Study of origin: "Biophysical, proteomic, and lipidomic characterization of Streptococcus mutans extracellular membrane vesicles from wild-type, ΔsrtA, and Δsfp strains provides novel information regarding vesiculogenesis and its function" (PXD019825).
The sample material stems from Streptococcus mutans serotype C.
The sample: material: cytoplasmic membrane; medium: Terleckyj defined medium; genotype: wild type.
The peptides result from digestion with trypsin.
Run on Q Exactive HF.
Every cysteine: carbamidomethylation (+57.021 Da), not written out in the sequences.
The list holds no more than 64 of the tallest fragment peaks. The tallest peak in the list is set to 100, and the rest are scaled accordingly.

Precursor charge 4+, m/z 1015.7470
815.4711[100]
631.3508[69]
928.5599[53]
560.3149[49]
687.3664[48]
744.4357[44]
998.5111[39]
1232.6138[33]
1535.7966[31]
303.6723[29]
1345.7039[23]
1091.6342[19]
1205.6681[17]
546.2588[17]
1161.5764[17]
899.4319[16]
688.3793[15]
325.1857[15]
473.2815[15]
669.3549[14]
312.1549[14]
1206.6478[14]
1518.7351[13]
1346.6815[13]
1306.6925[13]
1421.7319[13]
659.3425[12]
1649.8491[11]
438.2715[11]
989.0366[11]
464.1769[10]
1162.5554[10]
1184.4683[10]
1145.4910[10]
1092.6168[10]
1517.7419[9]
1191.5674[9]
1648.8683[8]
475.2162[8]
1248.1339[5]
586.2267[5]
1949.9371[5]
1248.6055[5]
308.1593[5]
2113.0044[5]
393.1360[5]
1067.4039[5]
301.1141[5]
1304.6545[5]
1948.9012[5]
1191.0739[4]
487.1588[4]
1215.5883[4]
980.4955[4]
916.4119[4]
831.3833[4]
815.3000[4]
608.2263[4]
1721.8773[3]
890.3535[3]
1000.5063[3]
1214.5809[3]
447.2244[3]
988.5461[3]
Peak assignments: 473.2815 = y4 | 560.3149 = y5 +S | 631.3508 = y6 +A | 744.4357 = y7 +L | 815.4711 = y8 +A | 928.5599 = y9 +I | 1091.6342 = y10 +Y | 1205.6681 = y11 +N | 1306.6925 = y12 +T | 1421.7319 = y13 +D | 1535.7966 = y14 +N | 1648.8683 = y15 +I | 687.3664 = b6 | 899.4319 = b8 +PD | 998.5111 = b9 +V | 1161.5764 = b10 +Y | 1232.6138 = b11 +A | 1345.7039 = b12 +I | 1517.7419 = b14 +GD | 1948.9012 = b18 | 1518.7351 = y14-NH3 | 669.3549 = b6-H2O | 980.4955 = b9-H2O | 1215.5883 = b11-NH3 | 301.1141 = internal DNA | 312.1549 = internal PDV | 464.1769 = internal YDNA | 475.2162 = internal PDVY | 546.2588 = internal PDVYA | 659.3425 = internal PDVYAI
Candidate: KQETSIPDVYAIGDCATVYDNAINDTNYIALASNALR
How sure: 99%
Chemical formula: C175H275N47O62S; Precursor mass error: +1.4 ppm; Precursor neutral mass: 4058.959 Da; Order taken from the database: K1-I6, P7-D8, G13-D14, C15-V18, Y19-A22, N34-R37